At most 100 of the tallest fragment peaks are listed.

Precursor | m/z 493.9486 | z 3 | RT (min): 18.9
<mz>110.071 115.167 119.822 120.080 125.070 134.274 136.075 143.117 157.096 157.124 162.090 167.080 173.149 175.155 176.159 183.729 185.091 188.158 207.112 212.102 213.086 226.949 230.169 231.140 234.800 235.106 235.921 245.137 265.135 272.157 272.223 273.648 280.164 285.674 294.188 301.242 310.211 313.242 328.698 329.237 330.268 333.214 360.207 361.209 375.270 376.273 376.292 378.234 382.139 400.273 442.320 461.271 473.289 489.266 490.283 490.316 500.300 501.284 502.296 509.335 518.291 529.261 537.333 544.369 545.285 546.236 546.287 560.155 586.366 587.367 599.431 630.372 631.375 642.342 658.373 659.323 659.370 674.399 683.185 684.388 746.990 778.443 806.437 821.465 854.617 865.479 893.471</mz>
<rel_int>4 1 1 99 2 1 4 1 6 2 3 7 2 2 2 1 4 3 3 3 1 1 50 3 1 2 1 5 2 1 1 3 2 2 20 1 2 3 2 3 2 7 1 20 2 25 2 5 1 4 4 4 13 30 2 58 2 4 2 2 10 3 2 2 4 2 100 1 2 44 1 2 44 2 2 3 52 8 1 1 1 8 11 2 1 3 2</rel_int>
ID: (+229.16)-MQGLFSPNK(+229.16)
Assignment confidence: secure, 99%
Also possible: none close
Molecular formula: C61[13C]8H112N14[15N]2O17S
Theoretical neutral mass: 1478.8321 Da
Explained intensity: 84%
Bond coverage: 8 of 8
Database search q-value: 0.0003
Fragment assignments:
- immonium F, 120.080
- internal SP-28, 157.096
- internal SP-18, 167.080
- internal SP, 185.091
- internal FS-28, 207.112
- internal PN, 212.102
- whole tag, 230.169
- internal FS, 235.106
- y3-17(2+), 285.674
- y3(2+), 294.188
- y4-18(2+), 328.698
- a1, 333.214
- b1, 361.209
- y1, 376.273
- a2, 461.271
- y2-17, 473.289
- b2, 489.266
- y2, 490.316
- a3, 518.291
- b3-17, 529.261
- b3, 546.287
- y3, 587.367
- a4, 631.375
- b4-17, 642.342
- b4, 659.370
- y4, 674.399
- a5, 778.443
- b5, 806.437
- y5, 821.465
- a6, 865.479
- b6, 893.471

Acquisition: They suggest casein labelled with tandem mass tags (TMT) and measured in four runs, possibly as a method or standard test. The proteins were cleaved with trypsin. Peptides were fragmented with HCD.